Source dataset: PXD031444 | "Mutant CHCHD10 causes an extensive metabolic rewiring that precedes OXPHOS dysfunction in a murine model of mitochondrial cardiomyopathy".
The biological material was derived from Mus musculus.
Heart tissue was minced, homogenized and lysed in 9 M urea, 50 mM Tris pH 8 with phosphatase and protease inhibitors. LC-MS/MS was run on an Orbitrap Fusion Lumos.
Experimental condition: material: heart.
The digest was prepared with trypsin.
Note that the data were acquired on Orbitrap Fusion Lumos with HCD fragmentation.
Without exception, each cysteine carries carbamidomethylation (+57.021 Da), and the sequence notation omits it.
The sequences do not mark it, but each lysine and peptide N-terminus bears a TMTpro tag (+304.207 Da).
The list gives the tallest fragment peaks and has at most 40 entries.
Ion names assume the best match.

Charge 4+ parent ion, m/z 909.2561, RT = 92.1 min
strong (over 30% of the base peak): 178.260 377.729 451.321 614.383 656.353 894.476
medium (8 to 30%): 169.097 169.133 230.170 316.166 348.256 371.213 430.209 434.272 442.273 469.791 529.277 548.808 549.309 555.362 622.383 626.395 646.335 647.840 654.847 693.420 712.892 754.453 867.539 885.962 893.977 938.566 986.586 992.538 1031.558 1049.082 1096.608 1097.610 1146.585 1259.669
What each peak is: 656.353 b10²⁺, 894.476 y15²⁺, 377.729 b4²⁺, 451.321 y1, 712.892 b11²⁺, 434.272 b5²⁺, 754.453 b4, 626.395 b3, 469.791 b6²⁺, 1031.558 y8, 647.840 b10-NH3²⁺, 622.383 y3, 693.420 y4, 1146.585 y9, 169.097 int(PA), 430.209 int(PAFN), 992.538 y17²⁺, 867.539 b5, 442.273 b1, 529.277 int(PAFNV), 555.362 b2, 938.566 b6, 885.962 y15-NH3²⁺, 1096.608 y19-H2O²⁺, 316.166 int(PAF), 1259.669 y10, 1049.082 y18²⁺
Match: HIAQLAGNSDLILPVPAFNVIN[Deamidated]GGSHAGNK
ID confidence: very strong
Precursor error: +0.8 ppm | Intensity explained: 68% | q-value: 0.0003 | Protein match: Gamma-enolase (Eno2, P17183) | Position in protein: 133-162 | Taxon: Mus musculus | Measured neutral mass: 3632.995 Da | Residues whose order the peaks leave open: G7-D10, P14-V15, P16-V20, G23-H26, G28-N29